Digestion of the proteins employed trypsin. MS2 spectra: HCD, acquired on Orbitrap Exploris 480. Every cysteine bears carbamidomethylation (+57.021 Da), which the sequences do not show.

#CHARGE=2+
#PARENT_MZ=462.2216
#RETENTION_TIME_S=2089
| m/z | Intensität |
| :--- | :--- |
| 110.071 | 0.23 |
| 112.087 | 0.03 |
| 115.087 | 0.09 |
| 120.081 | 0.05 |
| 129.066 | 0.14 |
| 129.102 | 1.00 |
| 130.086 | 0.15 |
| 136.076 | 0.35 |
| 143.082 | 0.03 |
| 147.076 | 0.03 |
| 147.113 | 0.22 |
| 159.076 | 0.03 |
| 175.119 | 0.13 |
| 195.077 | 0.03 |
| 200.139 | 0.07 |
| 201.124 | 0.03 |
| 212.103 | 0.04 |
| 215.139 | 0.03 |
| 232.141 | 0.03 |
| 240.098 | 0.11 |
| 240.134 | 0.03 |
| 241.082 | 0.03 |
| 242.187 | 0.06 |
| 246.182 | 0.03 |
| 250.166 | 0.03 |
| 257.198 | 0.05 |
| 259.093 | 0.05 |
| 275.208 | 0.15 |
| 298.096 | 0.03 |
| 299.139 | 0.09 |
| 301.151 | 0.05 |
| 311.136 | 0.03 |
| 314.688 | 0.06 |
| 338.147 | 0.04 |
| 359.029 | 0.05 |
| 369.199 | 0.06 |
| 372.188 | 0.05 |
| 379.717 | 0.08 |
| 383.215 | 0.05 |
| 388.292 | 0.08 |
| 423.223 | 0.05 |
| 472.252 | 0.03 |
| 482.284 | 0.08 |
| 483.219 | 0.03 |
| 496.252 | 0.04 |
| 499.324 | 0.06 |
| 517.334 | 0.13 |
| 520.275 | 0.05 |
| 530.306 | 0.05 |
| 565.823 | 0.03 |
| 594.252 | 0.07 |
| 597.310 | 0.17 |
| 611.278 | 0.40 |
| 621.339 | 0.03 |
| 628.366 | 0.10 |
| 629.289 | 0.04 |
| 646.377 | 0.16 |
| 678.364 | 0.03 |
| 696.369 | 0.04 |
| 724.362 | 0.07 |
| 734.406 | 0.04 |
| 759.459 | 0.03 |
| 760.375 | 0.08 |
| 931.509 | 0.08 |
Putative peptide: YYDIHGR (very strong, 99%)
Modifications: none | Theoretical neutral mass: 922.4297 Da | Mass error: -1.2 ppm | Explained intensity: 22% | Bonds covered: 6 of 6 | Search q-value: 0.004 | Neutral mass: 922.429 Da | Stretches of unproven order: none
Fragment annotation:
136.076 imm Y
110.071 imm H
597.310 y5
175.119 y1
299.139 a2
760.375 y6
482.284 y4
369.199 y3
112.087 imm R-NH3
232.141 y2